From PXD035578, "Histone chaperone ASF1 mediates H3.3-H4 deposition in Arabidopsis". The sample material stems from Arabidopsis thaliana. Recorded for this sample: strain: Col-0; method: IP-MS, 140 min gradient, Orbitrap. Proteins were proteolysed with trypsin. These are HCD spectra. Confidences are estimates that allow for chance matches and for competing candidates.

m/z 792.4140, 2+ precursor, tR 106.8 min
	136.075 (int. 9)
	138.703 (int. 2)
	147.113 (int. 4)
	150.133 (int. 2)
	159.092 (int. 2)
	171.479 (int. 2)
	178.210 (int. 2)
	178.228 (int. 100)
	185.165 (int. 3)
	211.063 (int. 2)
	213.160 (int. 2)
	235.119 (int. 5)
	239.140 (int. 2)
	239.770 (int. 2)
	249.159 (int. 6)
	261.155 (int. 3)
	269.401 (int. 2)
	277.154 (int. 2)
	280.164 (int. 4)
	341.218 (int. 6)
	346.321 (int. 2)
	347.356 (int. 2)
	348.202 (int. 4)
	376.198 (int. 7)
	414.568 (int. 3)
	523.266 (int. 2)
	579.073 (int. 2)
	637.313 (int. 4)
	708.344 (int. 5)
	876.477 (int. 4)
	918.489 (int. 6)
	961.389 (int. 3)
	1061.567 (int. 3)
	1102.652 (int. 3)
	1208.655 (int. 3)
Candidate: (fo)-IPHFNAPIYLENK
Probability: 0.85
Also possible: none in contention
Error: -0.6 ppm | Explained intensity: 26% | Bonds covered: 8 of 12 | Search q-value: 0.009 | Precursor neutral mass: 1582.813 Da | Order not fixed by the main ion series: I1-P2, P7-I8, Y9-E11
Peaks accounted for: y1 at 147.113, y2 at 261.155, y7 at 876.477, y9 at 1061.567, y10 at 1208.655, b2 at 239.140, b3 at 376.198, b4 at 523.266, b5 at 637.313, b6 at 708.344, b8 at 918.489, a3 at 348.202, imm Y at 136.075